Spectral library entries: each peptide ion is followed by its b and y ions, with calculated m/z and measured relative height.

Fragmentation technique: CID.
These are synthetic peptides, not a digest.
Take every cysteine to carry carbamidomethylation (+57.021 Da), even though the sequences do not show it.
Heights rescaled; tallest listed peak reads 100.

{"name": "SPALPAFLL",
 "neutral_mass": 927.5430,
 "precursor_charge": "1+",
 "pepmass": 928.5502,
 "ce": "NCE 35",
 "MZ": [256.129, 369.213, 392.254, 463.292, 466.266, 537.303, 560.344, 673.428, 684.372, 744.465, 797.456, 841.518],
 "h": [1, 5, 2, 1, 1, 9, 100, 19, 54, 2, 95, 1],
 "annotation": ["b3", "b4", "y3", "y4", "b5", "b6", "y5", "y6", "b7", "y7", "b8", "y8"]}

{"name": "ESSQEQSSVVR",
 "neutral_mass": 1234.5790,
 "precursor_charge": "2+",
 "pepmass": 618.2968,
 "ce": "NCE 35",
 "MZ": [175.119, 217.082, 274.164, 274.187, 304.114, 338.193, 373.256, 402.714, 432.173, 460.288, 466.743, 510.259, 547.320, 553.775, 561.215, 675.378, 689.274, 776.306, 804.421, 863.338, 932.480, 962.406, 1019.512, 1061.475, 1106.544],
 "h": [6, 2, 52, 52, 1, 1, 32, 1, 3, 50, 5, 41, 100, 4, 9, 74, 8, 4, 59, 4, 8, 7, 10, 9, 1],
 "annotation": ["y1", "b2", "y5^2", "y2", "b3", "y6^2", "y3", "y7^2", "b4", "y4", "y8^2", "y9^2", "y5", "y10^2", "b5", "y6", "b6", "b7", "y7", "b8", "y8", "b9", "y9", "b10", "y10"]}

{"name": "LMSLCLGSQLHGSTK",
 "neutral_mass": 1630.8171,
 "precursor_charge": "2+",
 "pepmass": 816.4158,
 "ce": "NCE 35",
 "MZ": [245.132, 248.160, 332.164, 335.193, 392.214, 429.227, 445.248, 514.280, 529.273, 594.296, 605.279, 642.357, 649.323, 650.838, 694.354, 718.363, 743.363, 759.874, 770.416, 775.384, 857.448, 862.416, 914.469, 990.475, 1027.553, 1103.559, 1187.584, 1240.618, 1297.639, 1300.668, 1384.671, 1387.700, 1485.719, 1518.740],
 "h": [2, 5, 8, 7, 26, 4, 4, 8, 52, 20, 8, 55, 6, 16, 100, 13, 17, 32, 25, 13, 31, 4, 97, 55, 52, 27, 45, 42, 11, 14, 10, 16, 10, 1],
 "annotation": ["b2", "y2", "b3", "y3", "y4", "y8^2", "b4", "y10^2", "y5", "y11^2", "b5", "y6", "b12^2", "y12^2", "y13^2", "b6", "b14^2", "y14^2", "y7", "b7", "y8", "b8", "y9", "b9", "y10", "b10", "y11", "b11", "b12", "y12", "b13", "y13", "b14", "y14"]}

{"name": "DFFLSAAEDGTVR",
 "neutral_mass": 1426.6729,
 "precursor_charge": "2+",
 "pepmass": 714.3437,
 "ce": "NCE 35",
 "MZ": [263.103, 274.187, 374.185, 375.235, 409.704, 410.171, 432.257, 453.220, 509.762, 523.255, 547.283, 583.296, 610.287, 656.830, 676.326, 681.324, 747.363, 752.361, 818.400, 881.404, 905.432, 996.431, 1018.516, 1053.452, 1154.500, 1165.585, 1253.568],
 "h": [10, 6, 1, 8, 2, 43, 17, 1, 2, 31, 30, 31, 26, 2, 50, 34, 85, 31, 51, 24, 100, 14, 31, 8, 9, 8, 5],
 "annotation": ["b2", "y2", "y7^2", "y3", "y8^2", "b3", "y4", "y9^2", "y10^2", "b4", "y5", "y11^2", "b5", "y12^2", "y6", "b6", "y7", "b7", "y8", "b8", "y9", "b9", "y10", "b10", "b11", "y11", "b12"]}

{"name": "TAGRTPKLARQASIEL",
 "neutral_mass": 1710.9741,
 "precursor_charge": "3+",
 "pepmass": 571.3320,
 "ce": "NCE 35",
 "MZ": [173.092, 230.114, 244.135, 261.145, 356.709, 374.229, 386.215, 408.732, 413.251, 444.251, 448.769, 461.261, 487.262, 500.793, 526.820, 532.298, 584.315, 590.849, 613.367, 626.368, 660.356, 669.884, 712.410, 726.426, 770.452, 790.947, 816.457, 825.494, 887.495, 896.531, 1000.579],
 "h": [2, 1, 2, 2, 2, 1, 1, 1, 4, 1, 1, 1, 1, 1, 3, 1, 1, 1, 1, 12, 1, 12, 10, 46, 15, 100, 1, 1, 2, 1, 1],
 "annotation": ["b2", "b3", "b5^2", "y2", "b7^2", "y3", "b4", "y7^2", "b8^2", "y8^2", "b9^2", "y4", "b5", "y9^2", "b10^2", "y5", "b6", "b11^2", "y11^2", "b12^2", "y6", "b13^2", "b7", "b14^2", "y14^2", "b15^2", "y7", "b8", "y8", "b9", "y9"]}

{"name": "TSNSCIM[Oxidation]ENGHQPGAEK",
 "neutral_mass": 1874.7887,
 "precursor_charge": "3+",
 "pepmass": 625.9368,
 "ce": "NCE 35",
 "MZ": [189.087, 251.137, 276.155, 303.130, 315.166, 347.193, 383.696, 390.162, 404.214, 412.206, 469.228, 501.267, 533.749, 550.193, 607.267, 629.325, 663.277, 663.809, 688.272, 743.824, 765.309, 766.384, 787.340, 810.312, 823.406, 844.362, 865.349, 887.878, 937.449, 939.355, 1053.398, 1066.491, 1110.419, 1213.527, 1247.478, 1326.611],
 "h": [3, 1, 1, 2, 1, 1, 1, 2, 2, 1, 5, 8, 4, 2, 24, 1, 1, 18, 2, 26, 9, 4, 54, 1, 1, 100, 2, 9, 1, 1, 1, 1, 1, 1, 1, 1],
 "annotation": ["b2", "y5^2", "y2", "b3", "y6^2", "y3", "y7^2", "b4", "y4", "y8^2", "y9^2", "y5", "y10^2", "b5", "y11^2", "y6", "b6", "y12^2", "b12^2", "y13^2", "b14^2", "y7", "y14^2", "b7", "y8", "y15^2", "b16^2", "y16^2", "y9", "b8", "b9", "y10", "b10", "y11", "b11", "y12"]}

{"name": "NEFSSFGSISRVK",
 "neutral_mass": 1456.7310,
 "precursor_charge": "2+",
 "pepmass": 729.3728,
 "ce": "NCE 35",
 "MZ": [244.093, 246.181, 345.219, 391.161, 402.282, 447.264, 478.193, 489.314, 534.296, 565.225, 602.398, 606.786, 607.830, 656.320, 672.351, 689.430, 712.294, 746.452, 769.315, 856.347, 893.520, 969.431, 980.552, 1056.463, 1067.584, 1212.564, 1214.653, 1311.633, 1343.695],
 "h": [12, 3, 2, 29, 8, 2, 7, 25, 12, 4, 17, 6, 100, 5, 17, 26, 24, 68, 2, 2, 36, 6, 42, 2, 63, 13, 24, 17, 1],
 "annotation": ["b2", "y2", "y6^2", "b3", "y3", "y8^2", "b4", "y4", "y10^2", "b5", "y5", "b11^2", "y11^2", "b12^2", "y12^2", "y6", "b6", "y7", "b7", "b8", "y8", "b9", "y9", "b10", "y10", "b11", "y11", "b12", "y12"]}

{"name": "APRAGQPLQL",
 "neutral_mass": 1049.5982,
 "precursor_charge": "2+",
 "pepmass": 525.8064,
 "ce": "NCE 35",
 "MZ": [169.097, 227.132, 260.160, 291.161, 325.198, 339.688, 373.245, 396.230, 396.235, 441.761, 453.257, 460.259, 470.297, 490.288, 581.315, 598.356, 655.377, 678.368, 726.414, 791.452, 882.516, 919.511, 979.568],
 "h": [1, 1, 8, 1, 1, 8, 1, 14, 14, 1, 3, 100, 26, 2, 34, 1, 1, 1, 1, 26, 1, 1, 1],
 "annotation": ["b2", "b5^2", "y2", "b6^2", "b3", "b7^2", "y3", "b8^2", "b4", "y8^2", "b5", "b9^2", "y4", "y9^2", "b6", "y5", "y6", "b7", "y7", "b8", "y8", "b9", "y9"]}

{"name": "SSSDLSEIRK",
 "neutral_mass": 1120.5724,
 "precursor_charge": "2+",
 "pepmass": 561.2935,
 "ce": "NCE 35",
 "MZ": [175.071, 262.103, 303.214, 316.690, 373.232, 377.130, 416.298, 430.745, 474.261, 488.241, 490.214, 517.777, 545.341, 577.246, 632.373, 706.289, 745.457, 819.373, 860.484, 947.516, 975.474, 1034.548],
 "h": [8, 1, 15, 4, 20, 26, 34, 14, 72, 3, 12, 21, 27, 2, 100, 4, 63, 3, 20, 22, 16, 1],
 "annotation": ["b2", "b3", "y2", "y5^2", "y6^2", "b4", "y3", "y7^2", "y8^2", "b9^2", "b5", "y9^2", "y4", "b6", "y5", "b7", "y6", "b8", "y7", "y8", "b9", "y9"]}